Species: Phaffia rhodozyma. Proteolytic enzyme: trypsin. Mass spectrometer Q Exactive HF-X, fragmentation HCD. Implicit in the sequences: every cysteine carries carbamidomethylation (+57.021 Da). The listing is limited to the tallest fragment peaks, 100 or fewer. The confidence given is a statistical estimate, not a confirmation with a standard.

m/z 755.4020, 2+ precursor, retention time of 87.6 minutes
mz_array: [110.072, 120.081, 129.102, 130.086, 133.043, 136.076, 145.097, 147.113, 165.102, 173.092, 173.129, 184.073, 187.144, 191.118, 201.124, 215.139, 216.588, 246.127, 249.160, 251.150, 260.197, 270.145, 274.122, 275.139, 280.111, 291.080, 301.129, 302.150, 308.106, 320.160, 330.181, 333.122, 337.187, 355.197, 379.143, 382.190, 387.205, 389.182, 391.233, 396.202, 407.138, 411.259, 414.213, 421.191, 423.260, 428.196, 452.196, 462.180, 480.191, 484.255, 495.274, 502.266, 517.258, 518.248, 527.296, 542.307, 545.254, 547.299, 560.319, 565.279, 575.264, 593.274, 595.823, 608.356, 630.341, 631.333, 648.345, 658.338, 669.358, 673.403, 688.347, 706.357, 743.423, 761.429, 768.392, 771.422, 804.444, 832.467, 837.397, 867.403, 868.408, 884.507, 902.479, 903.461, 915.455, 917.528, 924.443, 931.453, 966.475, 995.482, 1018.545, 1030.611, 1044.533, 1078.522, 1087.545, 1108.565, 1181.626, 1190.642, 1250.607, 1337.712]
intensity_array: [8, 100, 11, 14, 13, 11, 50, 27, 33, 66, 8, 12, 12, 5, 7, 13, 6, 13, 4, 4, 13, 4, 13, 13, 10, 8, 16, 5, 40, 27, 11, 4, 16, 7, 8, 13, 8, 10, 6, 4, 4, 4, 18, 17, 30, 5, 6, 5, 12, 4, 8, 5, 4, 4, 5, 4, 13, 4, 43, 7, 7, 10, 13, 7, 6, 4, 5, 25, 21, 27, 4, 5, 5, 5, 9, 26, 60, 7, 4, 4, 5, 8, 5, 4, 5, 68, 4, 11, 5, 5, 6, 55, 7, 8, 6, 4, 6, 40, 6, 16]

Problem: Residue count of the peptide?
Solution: It contains 12 residues.

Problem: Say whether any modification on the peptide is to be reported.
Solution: Negative.

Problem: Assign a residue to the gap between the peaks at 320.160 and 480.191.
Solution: Peak-to-peak difference 160.031; matches cysteine (C) with carbamidomethylation, residue mass 160.031.

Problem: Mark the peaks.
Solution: 147.113 (y1 +K); 260.197 (y2 +I); 423.260 (y3 +Y); 560.319 (y4 +H); 673.403 (y5 +L); 804.444 (y6 +M); 917.528 (y7 +I); 1030.611 (y8 +L); 1190.642 (y9 +C); 595.823 (y9 2+); 1337.712 (y10 +F); 669.358 (y10 2+); 173.092 (b2 +TA); 320.160 (b3 +F); 480.191 (b4 +C); 593.274 (b5 +L); 706.357 (b6 +I); 837.397 (b7 +M); 1087.545 (b9 +LH); 1250.607 (b10 +Y); 129.102 (y1-H2O); 130.086 (y1-NH3); 542.307 (y4-H2O); 302.150 (b3-H2O); 462.180 (b4-H2O); 575.264 (b5-H2O); 688.347 (b6-H2O); 145.097 (a2); 452.196 (a4); 565.279 (a5); 246.127 (int CL-CO); 251.150 (int LH); 274.122 (int CL); 280.111 (int FC-CO); 301.129 (int HY); 308.106 (int FC); 379.143 (int AFC); 382.190 (int MLH); 387.205 (int CLI); 414.213 (int LHY); 421.191 (int FCL); 495.274 (int IMLH); 518.248 (int CLIM); 527.296 (int LHYI); 545.254 (int MLHY); 110.072 (H immonium); 120.081 (F immonium); 133.043 (C(cam) immonium); 136.076 (Y immonium)

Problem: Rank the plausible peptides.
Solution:
* TAFCLIMLHYIK	almost certain, 99%

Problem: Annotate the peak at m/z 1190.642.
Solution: The ion observed at m/z 1190.642 is y9. It represents the last 9 residues (CLIMLHYIK), charge 1+.

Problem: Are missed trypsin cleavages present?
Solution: Count: 0.